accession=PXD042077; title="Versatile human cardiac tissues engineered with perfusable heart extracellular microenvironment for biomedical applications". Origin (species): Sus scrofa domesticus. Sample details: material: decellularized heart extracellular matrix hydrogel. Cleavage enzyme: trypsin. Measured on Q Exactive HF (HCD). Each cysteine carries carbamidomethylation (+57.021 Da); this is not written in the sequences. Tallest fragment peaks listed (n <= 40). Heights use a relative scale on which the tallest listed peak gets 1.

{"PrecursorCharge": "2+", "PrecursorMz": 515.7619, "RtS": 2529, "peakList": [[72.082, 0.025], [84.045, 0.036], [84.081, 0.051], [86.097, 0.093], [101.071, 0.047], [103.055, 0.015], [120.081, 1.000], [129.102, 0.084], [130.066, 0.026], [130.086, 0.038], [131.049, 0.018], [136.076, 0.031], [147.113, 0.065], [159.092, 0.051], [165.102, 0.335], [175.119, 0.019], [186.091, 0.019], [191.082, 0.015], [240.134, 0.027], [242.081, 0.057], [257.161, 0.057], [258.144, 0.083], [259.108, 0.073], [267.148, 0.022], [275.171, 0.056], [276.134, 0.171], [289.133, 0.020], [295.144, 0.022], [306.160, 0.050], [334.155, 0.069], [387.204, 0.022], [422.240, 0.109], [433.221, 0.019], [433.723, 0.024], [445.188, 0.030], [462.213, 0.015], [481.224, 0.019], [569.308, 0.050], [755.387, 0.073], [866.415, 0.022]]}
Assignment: FQWFFQK 99%
Chemical formula: C54H67N11O10
Mass error: +1.9 ppm
Explained intensity: 74%
Backbone bonds with an ion: 5 of 6
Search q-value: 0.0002
Assigned peaks: 147.113 = y1 | 275.171 = y2 | 422.240 = y3 | 569.308 = y4 | 755.387 = y5 | 276.134 = b2 | 462.213 = b3 | 129.102 = y1-H2O | 130.086 = y1-NH3 | 257.161 = y2-H2O | 258.144 = y2-NH3 | 259.108 = b2-NH3 | 445.188 = b3-NH3 | 267.148 = FF-CO internal | 295.144 = FF internal | 306.160 = WF-CO internal | 334.155 = WF internal | 481.224 = WFF internal | 84.045 = immonium Q-NH3 | 84.081 = immonium K-NH3 | 101.071 = immonium Q | 120.081 = immonium F | 159.092 = immonium W